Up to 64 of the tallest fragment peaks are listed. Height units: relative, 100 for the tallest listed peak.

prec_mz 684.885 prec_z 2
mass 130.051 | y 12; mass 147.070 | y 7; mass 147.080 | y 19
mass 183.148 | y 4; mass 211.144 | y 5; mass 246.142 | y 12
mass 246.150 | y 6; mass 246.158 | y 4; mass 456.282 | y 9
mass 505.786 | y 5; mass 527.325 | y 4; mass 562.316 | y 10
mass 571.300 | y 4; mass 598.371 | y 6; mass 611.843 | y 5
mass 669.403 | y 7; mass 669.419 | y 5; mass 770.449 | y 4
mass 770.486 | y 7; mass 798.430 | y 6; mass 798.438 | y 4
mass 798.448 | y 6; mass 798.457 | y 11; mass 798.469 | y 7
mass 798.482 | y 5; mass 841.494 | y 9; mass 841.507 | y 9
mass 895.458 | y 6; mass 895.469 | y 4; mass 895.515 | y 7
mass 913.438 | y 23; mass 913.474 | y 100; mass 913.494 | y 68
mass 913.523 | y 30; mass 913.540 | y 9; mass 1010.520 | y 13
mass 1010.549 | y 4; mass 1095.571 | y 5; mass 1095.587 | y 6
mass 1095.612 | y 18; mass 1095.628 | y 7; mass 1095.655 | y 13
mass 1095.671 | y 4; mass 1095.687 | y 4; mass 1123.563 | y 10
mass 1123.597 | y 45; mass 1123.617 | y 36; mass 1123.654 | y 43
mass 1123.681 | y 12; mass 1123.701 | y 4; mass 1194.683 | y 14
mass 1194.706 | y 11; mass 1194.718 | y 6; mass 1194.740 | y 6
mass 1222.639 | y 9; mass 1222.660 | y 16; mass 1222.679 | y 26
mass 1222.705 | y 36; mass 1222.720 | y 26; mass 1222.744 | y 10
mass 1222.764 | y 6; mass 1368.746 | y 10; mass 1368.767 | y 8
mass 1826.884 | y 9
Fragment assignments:
* 147.080 = y_1
* 246.142 = y_2
* 456.282 = y_4
* 571.300 = y_5
* 527.325 = b_5
* 598.371 = b_6
* 669.403 = b_7
* 798.448 = b_8
* 913.474 = b_9
* 1010.520 = b_10
* 505.786 = b_10 2+
* 1123.617 = b_11
* 562.316 = b_11 2+
* 1222.679 = b_12
* 611.843 = b_12 2+
* 130.051 = y_1-NH3
* 895.458 = b_9-H2O
* 770.449 = a_8
* 1095.612 = a_11
* 1194.683 = a_12
* 1368.746 = precursor
Best candidate: AVRLSAAEDPLVQ
Reliability: 99%
Competing matches: none
Molecular formula: C59H101N17O20
Bonds covered: 8 of 12
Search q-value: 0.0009
Source protein: Lanosterol synthase (LSS, P48449)
Protein's organism: Homo sapiens
Neutral mass: 1367.755 Da

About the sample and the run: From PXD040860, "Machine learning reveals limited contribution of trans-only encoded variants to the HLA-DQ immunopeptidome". Taxon: Homo sapiens. Sample conditions: run type: fraction series; strain: IHW09063; material: HLA-homozygous B lymphoblastoid cells; medium: RPMI with 15% fetal bovine serum and sodium pyruvate; extract: HLA-DQ-bound peptides (SPVL3 antibody affinity eluate); fraction: RP-HPLC fraction 20. No protease was added before measurement. Note that the instrument was TripleTOF 5600.